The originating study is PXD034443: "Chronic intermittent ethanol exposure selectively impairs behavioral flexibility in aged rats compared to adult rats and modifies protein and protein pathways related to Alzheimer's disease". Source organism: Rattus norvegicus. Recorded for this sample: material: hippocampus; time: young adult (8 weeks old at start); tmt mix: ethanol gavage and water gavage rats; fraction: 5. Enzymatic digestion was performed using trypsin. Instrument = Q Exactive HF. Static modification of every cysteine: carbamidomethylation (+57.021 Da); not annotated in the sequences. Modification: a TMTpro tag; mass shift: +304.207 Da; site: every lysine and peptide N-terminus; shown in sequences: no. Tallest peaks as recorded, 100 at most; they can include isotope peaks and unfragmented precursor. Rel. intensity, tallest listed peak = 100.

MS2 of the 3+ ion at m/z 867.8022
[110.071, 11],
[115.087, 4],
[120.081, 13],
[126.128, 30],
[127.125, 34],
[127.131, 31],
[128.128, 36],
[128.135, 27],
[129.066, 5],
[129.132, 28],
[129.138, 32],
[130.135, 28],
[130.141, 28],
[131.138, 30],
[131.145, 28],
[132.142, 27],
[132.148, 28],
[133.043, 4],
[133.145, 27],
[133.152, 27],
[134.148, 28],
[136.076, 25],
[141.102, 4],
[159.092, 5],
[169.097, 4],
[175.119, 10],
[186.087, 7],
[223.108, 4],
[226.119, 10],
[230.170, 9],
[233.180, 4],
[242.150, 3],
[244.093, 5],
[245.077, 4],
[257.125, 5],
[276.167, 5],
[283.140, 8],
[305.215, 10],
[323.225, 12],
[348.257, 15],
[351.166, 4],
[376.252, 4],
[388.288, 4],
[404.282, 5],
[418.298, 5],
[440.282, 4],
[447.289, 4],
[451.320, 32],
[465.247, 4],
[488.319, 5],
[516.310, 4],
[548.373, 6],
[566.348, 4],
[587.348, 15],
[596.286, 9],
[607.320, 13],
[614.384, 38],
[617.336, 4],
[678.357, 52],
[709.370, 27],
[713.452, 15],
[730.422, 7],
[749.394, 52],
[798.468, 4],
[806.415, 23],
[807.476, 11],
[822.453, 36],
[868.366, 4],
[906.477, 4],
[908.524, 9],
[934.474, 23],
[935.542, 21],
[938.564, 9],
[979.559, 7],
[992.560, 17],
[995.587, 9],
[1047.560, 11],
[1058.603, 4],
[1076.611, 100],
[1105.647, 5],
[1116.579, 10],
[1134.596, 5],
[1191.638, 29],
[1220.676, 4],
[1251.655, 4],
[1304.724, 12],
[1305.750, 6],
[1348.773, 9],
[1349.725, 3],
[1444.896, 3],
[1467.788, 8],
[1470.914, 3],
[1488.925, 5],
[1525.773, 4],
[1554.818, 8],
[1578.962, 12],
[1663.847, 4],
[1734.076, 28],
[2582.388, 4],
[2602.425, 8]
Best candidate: CMILIGIDEEQGPQVYK (near certain)
Mods: only the fixed ones
Calculated mass: 2600.3839 Da
Share of listed intensity explained: 52%
Bonds covered: 14 of 16
Source protein: Proteasome subunit alpha type-6 (Psma6, P60901)
Protein positions: 137-153
Taxon: Rattus norvegicus
Measured neutral mass: 2600.385 Da
Residues the ladder does not order: E10-Q11, P13-Q14
Labelled peaks:
- 126.128: tag reporter
- 127.125: tag reporter
- 127.131: tag reporter
- 128.128: tag reporter
- 128.135: tag reporter
- 129.132: tag reporter
- 129.138: tag reporter
- 130.135: tag reporter
- 130.141: tag reporter
- 131.138: tag reporter
- 131.145: tag reporter
- 132.142: tag reporter
- 132.148: tag reporter
- 133.043: imm C(cam)
- 133.145: tag reporter
- 133.152: tag reporter
- 134.148: tag reporter
- 136.076: imm Y
- 283.140: internal QGP
- 305.215: tag ion
- 451.320: y1
- 465.247: b1
- 596.286: b2
- 614.384: y2
- 709.370: b3
- 713.452: y3
- 822.453: b4
- 935.542: b5
- 938.564: y5
- 992.560: b6
- 995.587: y6
- 1105.647: b7
- 1220.676: b8
- 1349.725: b9
- 1663.847: b12
Probable second peptide in the scan: AACAAGQLSYLDPATGYVVLTR, charge 3, m/z 867.79; its peaks: y1 175.119, y2 276.167, b2 447.289, y4 488.319, b3 607.320, b4 678.357, b5 749.394, b6 806.415, y7 807.476, y8 908.524, b7 934.474, y9 979.559, b8 1047.560, y10 1076.611, b9 1134.596, y11 1191.638, y12 1304.724, y13 1467.788, b12 1525.773, y14 1554.818